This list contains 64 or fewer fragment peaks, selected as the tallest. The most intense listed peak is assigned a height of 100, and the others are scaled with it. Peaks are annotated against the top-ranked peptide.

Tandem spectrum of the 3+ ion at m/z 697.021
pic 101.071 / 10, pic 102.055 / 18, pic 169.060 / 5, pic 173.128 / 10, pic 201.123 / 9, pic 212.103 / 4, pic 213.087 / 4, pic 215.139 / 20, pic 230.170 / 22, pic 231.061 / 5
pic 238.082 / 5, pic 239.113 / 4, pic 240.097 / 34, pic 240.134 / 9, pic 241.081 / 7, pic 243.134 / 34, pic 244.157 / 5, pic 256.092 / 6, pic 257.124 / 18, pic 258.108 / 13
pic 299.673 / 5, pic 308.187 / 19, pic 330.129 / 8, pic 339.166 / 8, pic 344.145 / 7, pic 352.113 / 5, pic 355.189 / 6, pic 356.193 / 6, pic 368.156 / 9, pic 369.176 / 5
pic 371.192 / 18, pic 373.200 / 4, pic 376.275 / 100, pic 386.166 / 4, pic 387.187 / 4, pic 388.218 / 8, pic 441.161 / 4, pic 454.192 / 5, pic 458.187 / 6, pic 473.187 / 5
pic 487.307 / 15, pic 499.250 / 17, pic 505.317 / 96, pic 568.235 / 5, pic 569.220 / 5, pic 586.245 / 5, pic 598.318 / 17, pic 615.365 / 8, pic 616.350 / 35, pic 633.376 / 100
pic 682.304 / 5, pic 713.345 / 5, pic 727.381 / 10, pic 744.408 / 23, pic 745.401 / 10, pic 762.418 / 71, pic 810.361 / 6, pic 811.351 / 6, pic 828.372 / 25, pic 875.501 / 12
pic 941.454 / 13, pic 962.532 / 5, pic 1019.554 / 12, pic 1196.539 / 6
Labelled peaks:
- Imm-Q, 101.071
- Imm-E, 102.055
- internal-SL-CO, 173.128
- internal-SL, 201.123
- a(2), 215.139
- intact tag, 230.170
- internal-DD, 231.061
- internal-EQ-H2O, 240.097
- b(2), 243.134
- y(2)-H2O++, 244.157
- internal-QQ, 257.124
- internal-EQ, 258.108
- y(3)-H2O++, 308.187
- internal-VDD, 330.129
- internal-DDL, 344.145
- internal-QQV, 356.193
- internal-EQQ-H2O, 368.156
- b(3), 371.192
- y(4)-NH3++, 373.200
- y(1), 376.275
- internal-EQQ, 386.166
- internal-LEGS, 387.187
- internal-QVDD, 458.187
- internal-DDLE, 473.187
- y(2)-H2O, 487.307
- b(4), 499.250
- y(2), 505.317
- b(5), 598.318
- y(3)-H2O, 615.365
- y(3)-NH3, 616.350
- y(3), 633.376
- b(6), 713.345
- y(4)-H2O, 744.408
- y(4), 762.418
- b(7)-H2O, 810.361
- b(7)-NH3, 811.351
- b(7), 828.372
- y(5), 875.501
- b(8), 941.454
- y(6), 962.532
- y(7), 1019.554
- b(11)-H2O, 1196.539
Leading candidate: LEQQVDDLEGSLEQEK[TMT6plex]
Confidence: very high
Not ruled out: none in contention
Modifications: a TMT 6/10/11-plex tag on K16
Intensity explained: 87%
Cleavages seen: 14 of 15
Precursor neutral mass: 2088.041 Da
Residues whose order the peaks leave open: L1-E2

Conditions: This one is from Mus musculus. Experimental condition: strain: C57BL/6J; material: quadriceps muscle; extract: TiO2 phosphopeptide enrichment (acetyl-lysine flow-through); sex: female; mixed groups: young, aged, aged + Corylin, pooled reference. The peptides come from proteins digested with trypsin. The instrument used was Orbitrap Fusion Lumos.